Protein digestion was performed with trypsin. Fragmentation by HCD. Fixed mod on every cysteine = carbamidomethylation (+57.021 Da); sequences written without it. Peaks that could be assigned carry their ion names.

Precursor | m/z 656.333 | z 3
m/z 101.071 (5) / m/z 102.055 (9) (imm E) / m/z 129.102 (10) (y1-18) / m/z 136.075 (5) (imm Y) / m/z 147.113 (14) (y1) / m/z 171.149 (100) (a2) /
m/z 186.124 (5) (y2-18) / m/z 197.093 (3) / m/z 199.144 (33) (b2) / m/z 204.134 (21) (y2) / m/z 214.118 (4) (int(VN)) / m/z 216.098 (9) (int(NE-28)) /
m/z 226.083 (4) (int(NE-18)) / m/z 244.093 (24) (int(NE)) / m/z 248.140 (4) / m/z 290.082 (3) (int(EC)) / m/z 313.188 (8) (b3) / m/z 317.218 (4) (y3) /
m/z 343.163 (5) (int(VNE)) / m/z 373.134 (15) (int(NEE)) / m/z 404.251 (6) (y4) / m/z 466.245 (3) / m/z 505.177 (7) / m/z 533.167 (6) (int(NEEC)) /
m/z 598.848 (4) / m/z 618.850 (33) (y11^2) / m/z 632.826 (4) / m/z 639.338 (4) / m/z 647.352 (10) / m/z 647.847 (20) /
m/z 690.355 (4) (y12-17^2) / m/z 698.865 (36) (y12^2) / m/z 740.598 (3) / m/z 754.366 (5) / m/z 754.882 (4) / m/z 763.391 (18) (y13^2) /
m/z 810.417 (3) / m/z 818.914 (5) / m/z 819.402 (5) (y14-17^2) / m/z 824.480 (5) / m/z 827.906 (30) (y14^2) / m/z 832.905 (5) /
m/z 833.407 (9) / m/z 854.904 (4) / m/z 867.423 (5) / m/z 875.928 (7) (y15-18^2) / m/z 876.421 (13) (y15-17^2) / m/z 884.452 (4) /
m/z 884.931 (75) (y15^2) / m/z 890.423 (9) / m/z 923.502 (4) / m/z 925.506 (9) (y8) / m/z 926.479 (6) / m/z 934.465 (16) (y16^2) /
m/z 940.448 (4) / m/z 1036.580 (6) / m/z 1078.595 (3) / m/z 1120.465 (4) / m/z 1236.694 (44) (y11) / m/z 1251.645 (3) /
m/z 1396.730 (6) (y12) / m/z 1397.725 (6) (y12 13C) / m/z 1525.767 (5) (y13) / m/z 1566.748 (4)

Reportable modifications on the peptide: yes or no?
No, none.

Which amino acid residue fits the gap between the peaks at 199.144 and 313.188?
A difference of 114.044 is observed; it matches asparagine (N), residue mass 114.043.

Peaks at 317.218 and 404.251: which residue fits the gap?
That is a gap of 87.033, so it matches serine (S) (residue mass 87.032).

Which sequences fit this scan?
VVNEECPTITRTYSLGK (very high, 99%)